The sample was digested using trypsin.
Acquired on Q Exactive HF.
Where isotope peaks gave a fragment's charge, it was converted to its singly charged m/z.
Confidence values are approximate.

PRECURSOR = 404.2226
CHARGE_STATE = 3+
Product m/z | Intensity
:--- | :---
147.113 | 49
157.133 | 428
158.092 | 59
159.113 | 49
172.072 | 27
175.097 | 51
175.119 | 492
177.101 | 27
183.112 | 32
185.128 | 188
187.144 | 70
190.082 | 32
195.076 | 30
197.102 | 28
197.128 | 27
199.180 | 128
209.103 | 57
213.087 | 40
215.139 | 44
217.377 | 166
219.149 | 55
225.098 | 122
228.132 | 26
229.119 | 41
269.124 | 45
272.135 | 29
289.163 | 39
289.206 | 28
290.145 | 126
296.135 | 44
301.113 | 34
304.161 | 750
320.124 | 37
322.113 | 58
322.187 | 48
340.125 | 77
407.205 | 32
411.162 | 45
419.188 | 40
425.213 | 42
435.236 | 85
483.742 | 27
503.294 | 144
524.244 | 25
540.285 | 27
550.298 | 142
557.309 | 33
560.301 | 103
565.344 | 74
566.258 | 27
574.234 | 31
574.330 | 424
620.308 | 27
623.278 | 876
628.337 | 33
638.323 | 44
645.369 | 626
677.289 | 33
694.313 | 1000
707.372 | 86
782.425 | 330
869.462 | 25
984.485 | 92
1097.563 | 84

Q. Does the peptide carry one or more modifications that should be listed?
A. Modifications to report: none.

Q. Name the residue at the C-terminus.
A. That is arginine (R).

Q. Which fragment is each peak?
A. 175.119 = y1, 289.163 = y2, 503.294 = y4, 574.330 = y5, 645.369 = y6, 782.425 = y7, 869.462 = y8, 435.236 = y8++, 984.485 = y9, 1097.563 = y10, 158.092 = y1-NH3, 272.135 = y2-NH3, 557.309 = y5-NH3, 628.337 = y6-NH3, 483.742 = y9-H2O++, 540.285 = y10-H2O++, 199.180 = a2, 296.135 = int SHA, 322.113 = int DSH-H2O, 340.125 = int DSH, 411.162 = int DSHA

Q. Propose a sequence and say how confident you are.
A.
- ILDSHAATLNR (high, 99%)

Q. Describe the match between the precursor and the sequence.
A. By calculation the m/z is 404.2228, which means an error of -0.5 ppm.

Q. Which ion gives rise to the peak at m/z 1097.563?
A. The peak at m/z 1097.563 comes from y10, that is, the last 10 residues (LDSHAATLNR), charge 1+.

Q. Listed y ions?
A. y1, y2, y4, y5, y6, y7, y8, y9 and y10.

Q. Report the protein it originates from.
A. Acetyl-CoA carboxylase 1 (ACACA, Q13085), residues 944 to 954.